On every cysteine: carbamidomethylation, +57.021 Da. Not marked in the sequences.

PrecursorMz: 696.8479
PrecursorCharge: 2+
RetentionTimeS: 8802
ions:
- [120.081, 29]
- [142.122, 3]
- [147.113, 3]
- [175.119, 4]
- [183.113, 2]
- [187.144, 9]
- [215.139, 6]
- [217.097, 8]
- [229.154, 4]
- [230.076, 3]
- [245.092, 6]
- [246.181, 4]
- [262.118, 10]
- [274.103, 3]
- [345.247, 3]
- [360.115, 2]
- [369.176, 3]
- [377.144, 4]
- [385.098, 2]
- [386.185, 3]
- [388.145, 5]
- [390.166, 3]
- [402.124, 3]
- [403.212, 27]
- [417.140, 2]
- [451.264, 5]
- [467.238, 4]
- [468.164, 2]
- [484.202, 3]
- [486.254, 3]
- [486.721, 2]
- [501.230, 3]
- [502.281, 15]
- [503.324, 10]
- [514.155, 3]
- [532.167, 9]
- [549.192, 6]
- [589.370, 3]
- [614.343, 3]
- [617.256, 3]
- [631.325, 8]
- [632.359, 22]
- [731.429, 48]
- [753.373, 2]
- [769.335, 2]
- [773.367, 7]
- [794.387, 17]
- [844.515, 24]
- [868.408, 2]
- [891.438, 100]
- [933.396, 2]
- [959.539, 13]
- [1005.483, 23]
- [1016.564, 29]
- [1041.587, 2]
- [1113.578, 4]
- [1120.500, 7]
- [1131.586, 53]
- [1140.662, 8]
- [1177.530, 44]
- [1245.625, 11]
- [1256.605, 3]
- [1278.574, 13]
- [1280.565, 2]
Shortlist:
1. FNDGDIVEGTVVK, probability 90%
Modifications: none; Formula: C61H97N15O22; Theoretical neutral mass: 1391.6933 Da; Precursor error: -8.6 ppm; Bonds covered: 10 of 12; Peptide ends: one end was not made by the enzyme
Assignments:
y1: 147.113
y2: 246.181
y3: 345.247
y6: 632.359
y7: 731.429
y8: 844.515
y9: 959.539
y10: 1016.564
y11: 1131.586
y12: 1245.625
b2: 262.118
b3: 377.144
b5: 549.192
y2-NH3: 229.154
y6-H2O: 614.343
y11-H2O: 1113.578
b2-NH3: 245.092
b3-NH3: 360.115
b4-NH3: 417.140
b5-NH3: 532.167
int(ND): 230.076
int(NDGD): 402.124
imm. F: 120.081

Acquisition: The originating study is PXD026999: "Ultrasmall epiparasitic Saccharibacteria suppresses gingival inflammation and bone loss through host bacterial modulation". The sample originates from Schaalia odontolytica. Experimental condition: material: cell wall; medium: brain heart infusion (BHI) broth; time: 24 h growth; extract: mutanolysin-released cell wall proteins. The enzyme used for digestion was trypsin. The mass spectrometer was Orbitrap Fusion.